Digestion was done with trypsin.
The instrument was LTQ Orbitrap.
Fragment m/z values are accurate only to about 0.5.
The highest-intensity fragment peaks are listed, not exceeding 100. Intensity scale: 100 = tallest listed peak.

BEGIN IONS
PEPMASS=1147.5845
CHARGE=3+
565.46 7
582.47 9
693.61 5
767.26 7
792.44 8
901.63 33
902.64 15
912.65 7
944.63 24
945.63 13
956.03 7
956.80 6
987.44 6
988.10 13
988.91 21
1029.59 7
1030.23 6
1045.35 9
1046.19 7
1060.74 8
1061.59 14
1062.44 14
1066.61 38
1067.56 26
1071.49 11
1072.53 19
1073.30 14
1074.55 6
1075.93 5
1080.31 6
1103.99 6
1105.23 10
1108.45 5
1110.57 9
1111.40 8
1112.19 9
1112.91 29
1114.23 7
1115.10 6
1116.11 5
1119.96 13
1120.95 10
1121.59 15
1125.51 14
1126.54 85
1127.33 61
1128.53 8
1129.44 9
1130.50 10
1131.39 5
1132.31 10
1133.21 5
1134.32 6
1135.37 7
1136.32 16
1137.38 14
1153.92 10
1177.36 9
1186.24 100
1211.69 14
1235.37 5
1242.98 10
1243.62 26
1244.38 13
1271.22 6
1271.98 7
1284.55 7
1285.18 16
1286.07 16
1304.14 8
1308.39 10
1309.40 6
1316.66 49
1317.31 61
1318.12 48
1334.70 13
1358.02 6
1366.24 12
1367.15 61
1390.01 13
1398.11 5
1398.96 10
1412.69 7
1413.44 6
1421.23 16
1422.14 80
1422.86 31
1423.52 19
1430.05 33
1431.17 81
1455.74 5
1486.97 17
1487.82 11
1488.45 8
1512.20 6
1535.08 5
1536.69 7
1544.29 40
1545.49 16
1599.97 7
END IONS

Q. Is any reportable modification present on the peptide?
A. Yep: oxidation on M17.

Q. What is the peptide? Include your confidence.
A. ILQNIQVFDFTFSPEEM(ox)KQLDALNKNWR
Est. probability: 0.99

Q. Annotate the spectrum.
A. 582.47 = b5; 792.44 = b7-NH3; 901.63 = y7; 902.64 = y7 isotope; 944.63 = y15++; 988.10 = y16++; 1061.59 = y17++; 1071.49 = b9; 1072.53 = y26+++; 1112.19 = y18++; 1129.44 = y9; 1242.98 = y20++; 1316.66 = y21++; 1366.24 = y22++; 1430.05 = y23++; 1486.97 = y24++; 1536.69 = b13-NH3